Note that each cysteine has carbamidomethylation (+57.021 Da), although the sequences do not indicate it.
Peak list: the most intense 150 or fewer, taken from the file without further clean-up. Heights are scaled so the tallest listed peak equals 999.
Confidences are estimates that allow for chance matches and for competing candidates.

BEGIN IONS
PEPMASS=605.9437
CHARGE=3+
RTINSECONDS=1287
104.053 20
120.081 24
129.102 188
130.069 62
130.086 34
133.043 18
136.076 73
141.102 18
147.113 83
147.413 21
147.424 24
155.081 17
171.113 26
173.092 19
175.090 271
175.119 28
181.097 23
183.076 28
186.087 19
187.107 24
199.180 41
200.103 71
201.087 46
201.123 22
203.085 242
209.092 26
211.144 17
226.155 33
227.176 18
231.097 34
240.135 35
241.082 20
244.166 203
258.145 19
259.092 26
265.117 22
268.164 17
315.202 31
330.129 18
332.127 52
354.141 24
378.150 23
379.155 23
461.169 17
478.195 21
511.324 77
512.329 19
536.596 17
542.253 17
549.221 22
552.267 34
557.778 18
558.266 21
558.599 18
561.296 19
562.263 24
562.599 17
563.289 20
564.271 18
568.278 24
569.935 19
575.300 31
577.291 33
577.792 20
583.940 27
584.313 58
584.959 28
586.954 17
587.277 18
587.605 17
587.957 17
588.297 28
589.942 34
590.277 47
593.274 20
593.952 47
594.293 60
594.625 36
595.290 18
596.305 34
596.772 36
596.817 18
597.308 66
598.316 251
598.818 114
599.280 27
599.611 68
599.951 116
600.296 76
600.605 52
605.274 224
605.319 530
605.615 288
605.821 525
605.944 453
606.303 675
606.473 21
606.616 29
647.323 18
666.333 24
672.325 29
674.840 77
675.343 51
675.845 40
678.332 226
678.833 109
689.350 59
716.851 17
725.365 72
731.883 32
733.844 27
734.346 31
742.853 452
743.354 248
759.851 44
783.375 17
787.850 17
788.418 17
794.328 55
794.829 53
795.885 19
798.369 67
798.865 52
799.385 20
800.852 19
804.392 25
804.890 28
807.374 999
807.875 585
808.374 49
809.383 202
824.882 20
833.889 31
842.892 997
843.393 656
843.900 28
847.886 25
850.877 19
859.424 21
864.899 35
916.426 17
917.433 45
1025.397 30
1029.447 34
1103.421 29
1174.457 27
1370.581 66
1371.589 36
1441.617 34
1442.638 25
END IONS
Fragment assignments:
147.11	y1
244.17	y2
315.20	y3
511.32	y5
598.32	y11^2
678.33	y12^2
742.85	y13^2
807.37	y14^2
842.89	y15^2
562.26	y15^3
203.09	b2
332.13	b3
461.17	b4
129.10	y1-H2O
130.09	y1-NH3
226.16	y2-H2O
733.84	y13-H2O^2
734.35	y13-NH3^2
798.37	y14-H2O^2
833.89	y15-H2O^2
175.09	a2
605.94	prec^3
171.11	int(VA)
173.09	int(AE-CO)
183.08	int(AE-H2O)
201.09	int(AE)
231.10	int(EE-CO)
241.08	int(EE-H2O)
259.09	int(EE)
268.16	int(PVA)
330.13	int(AEE)
104.05	immonium M
133.04	immonium C(cam)
512.33	y5 13C
562.60	y15^3 13C
598.82	y11^2 13C
678.83	y12^2 13C
743.35	y13^2 13C
798.87	y14-H2O^2 13C
807.88	y14^2 13C
808.37	y14^2 13C2
843.39	y15^2 13C
843.90	y15^2 13C2
ID: MAEECPRACAEPVAPK
Confidence: high, 99%
PTMs: only the fixed ones; Monoisotopic mass: 1814.8114 Da; Mass error: -1.1 ppm; Order not shown by the fragments: P6-E11, P12-V13

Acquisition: Sample details: run type: standard. Fragmentation method: HCD. Sample: chemically synthesised peptides.